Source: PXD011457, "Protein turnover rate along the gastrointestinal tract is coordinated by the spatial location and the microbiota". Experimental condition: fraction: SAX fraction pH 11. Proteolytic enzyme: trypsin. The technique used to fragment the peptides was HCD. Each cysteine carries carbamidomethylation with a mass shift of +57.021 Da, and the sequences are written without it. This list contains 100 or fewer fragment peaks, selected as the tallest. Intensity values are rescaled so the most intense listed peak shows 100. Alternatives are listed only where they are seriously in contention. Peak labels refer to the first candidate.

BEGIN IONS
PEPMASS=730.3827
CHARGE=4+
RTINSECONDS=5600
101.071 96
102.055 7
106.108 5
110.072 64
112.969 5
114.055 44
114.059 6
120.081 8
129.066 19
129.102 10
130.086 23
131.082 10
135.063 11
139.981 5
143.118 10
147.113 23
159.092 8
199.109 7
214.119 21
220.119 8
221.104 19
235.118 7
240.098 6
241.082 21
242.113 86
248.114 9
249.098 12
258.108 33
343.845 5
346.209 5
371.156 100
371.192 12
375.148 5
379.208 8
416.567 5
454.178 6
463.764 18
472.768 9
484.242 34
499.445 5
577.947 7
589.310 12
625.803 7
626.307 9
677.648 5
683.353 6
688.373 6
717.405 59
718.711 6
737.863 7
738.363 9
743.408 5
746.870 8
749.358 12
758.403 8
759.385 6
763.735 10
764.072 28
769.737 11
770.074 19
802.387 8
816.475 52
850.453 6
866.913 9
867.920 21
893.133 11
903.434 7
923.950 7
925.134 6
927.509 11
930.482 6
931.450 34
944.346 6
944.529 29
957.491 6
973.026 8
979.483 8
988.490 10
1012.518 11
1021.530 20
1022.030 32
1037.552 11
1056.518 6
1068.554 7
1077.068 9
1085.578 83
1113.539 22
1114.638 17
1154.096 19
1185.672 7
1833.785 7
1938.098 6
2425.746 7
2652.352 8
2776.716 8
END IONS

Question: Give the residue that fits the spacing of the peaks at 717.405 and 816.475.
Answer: The two peaks differ by 99.070; this matches valine (V), residue mass 99.068.

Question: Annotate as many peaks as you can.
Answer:
mz,ion
147.113,y1+
717.405,y5+
816.475,y6+
944.529,y7+
472.768,y7++
1114.638,y9+
1185.672,y10+
1085.578,y19++
1154.096,y20++
769.737,y20+++
893.133,y23+++
114.055,b1+
242.113,b2+
371.156,b3+
484.242,b4+
749.358,b6+
931.450,b17++
129.102,y1-H2O+
130.086,y1-NH3+
927.509,y7-NH3+
463.764,y7-H2O++
1077.068,y19-NH3++
979.483,b18-NH3++
214.119,a2+
129.066,internal-AG
235.118,internal-HP
240.098,internal-QE-H2O
258.108,internal-QE
371.192,internal-QEL
379.208,internal-LQH
101.071,imm Q
102.055,imm E
110.072,imm H
120.081,imm F
159.092,imm W
770.074,y20+++ isotope

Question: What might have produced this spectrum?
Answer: (+42.01)-AQELQHPEFARAGQQAGLQVWRVEK
Est. probability: 99%
Runners-up: -